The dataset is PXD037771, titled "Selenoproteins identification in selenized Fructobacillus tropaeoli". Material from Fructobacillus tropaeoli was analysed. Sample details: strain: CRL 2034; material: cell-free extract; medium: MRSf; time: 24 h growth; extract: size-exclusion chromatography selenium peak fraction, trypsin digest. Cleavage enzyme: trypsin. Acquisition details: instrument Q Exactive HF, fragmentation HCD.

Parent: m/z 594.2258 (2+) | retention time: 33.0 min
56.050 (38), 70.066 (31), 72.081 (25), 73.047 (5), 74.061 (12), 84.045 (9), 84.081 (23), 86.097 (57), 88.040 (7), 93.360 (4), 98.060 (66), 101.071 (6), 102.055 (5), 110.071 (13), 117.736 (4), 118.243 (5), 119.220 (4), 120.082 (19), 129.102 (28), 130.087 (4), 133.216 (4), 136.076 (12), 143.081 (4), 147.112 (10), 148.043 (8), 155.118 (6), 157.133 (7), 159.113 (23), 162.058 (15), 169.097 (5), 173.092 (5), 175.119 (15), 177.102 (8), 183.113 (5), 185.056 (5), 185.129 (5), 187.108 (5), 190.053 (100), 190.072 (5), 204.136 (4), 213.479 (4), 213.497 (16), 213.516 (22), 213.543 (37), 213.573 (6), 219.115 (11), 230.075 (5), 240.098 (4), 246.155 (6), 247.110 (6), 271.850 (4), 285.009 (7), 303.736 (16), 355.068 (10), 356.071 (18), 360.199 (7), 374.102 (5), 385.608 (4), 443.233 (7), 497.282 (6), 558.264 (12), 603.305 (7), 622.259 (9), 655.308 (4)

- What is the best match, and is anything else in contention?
  1. [+42.0106]-M[+15.9949]DNFDM[+15.9949]NAR 0.99

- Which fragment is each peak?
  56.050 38 unassigned
70.066 31 unassigned
72.081 25 unassigned
73.047 5 unassigned
74.061 12 unassigned
84.045 9 unassigned
84.081 23 unassigned
86.097 57 unassigned
88.040 7 immonium D
93.360 4 unassigned
98.060 66 unassigned
101.071 6 unassigned
102.055 5 unassigned
110.071 13 unassigned
117.736 4 unassigned
118.243 5 unassigned
119.220 4 unassigned
120.082 19 immonium F
129.102 28 unassigned
130.087 4 unassigned
133.216 4 unassigned
136.076 12 unassigned
143.081 4 unassigned
147.112 10 unassigned
148.043 8 unassigned
155.118 6 unassigned
157.133 7 unassigned
159.113 23 unassigned
162.058 15 a1
169.097 5 unassigned
173.092 5 unassigned
175.119 15 y1
177.102 8 unassigned
183.113 5 unassigned
185.056 5 unassigned
185.129 5 unassigned
187.108 5 unassigned
190.053 100 b1
190.072 5 unassigned
204.136 4 unassigned
213.479 4 unassigned
213.497 16 unassigned
213.516 22 unassigned
213.543 37 unassigned
213.573 6 unassigned
219.115 11 unassigned
230.075 5 unassigned
240.098 4 unassigned
246.155 6 y2
247.110 6 unassigned
271.850 4 unassigned
285.009 7 unassigned
303.736 16 unassigned
355.068 10 unassigned
356.071 18 unassigned
360.199 7 y3
374.102 5 unassigned
385.608 4 unassigned
443.233 7 y4-CH4SO
497.282 6 unassigned
558.264 12 y5-CH4SO
603.305 7 unassigned
622.259 9 y5
655.308 4 unassigned

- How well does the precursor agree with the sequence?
  Calculated m/z 594.2264 implies an error of -1.1 ppm.